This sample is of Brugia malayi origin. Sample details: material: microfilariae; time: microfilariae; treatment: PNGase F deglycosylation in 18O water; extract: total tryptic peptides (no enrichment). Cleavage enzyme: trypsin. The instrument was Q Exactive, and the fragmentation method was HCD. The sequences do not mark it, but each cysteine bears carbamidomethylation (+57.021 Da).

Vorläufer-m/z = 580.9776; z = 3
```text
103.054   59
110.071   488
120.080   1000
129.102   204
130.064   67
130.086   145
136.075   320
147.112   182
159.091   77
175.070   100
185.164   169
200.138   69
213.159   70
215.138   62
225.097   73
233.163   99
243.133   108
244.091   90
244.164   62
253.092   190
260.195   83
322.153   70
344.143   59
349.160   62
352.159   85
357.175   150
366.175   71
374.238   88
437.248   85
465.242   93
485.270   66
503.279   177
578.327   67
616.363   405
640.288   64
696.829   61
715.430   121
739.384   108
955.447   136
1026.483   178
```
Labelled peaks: 147.11 y1 +K, 260.20 y2 +L, 374.24 y3 +N, 503.28 y4 +E, 616.36 y5 +I, 715.43 y6 +V, 213.16 b2 +IV, 465.24 b4 +DH, 578.33 b5 +L, 955.45 b8 +FDD, 1026.48 b9 +A, 129.10 y1-H2O, 130.09 y1-NH3, 485.27 y4-H2O, 185.16 a2, 437.25 a4, 215.14 int. IE-CO, 225.10 int. DH-CO, 243.13 int. IE, 244.09 int. EN, 253.09 int. DH, 352.16 int. VDH, 357.18 int. IEN, 366.18 int. DHL, 110.07 imm. H, 120.08 imm. F
Putative peptide: IVDHLFDDAVIENLK
Est. probability: 0.99
Formula: C79H125N19O25 | Calculated mass: 1739.9094 Da | Mass error: +0.9 ppm | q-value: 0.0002 | Protein match: Dolichyl-diphosphooligosaccharide--protein glycosyltransferase subunit 1 (Bma-ribo-1, A0A0K0JKY4) | Neutral mass: 1739.911 Da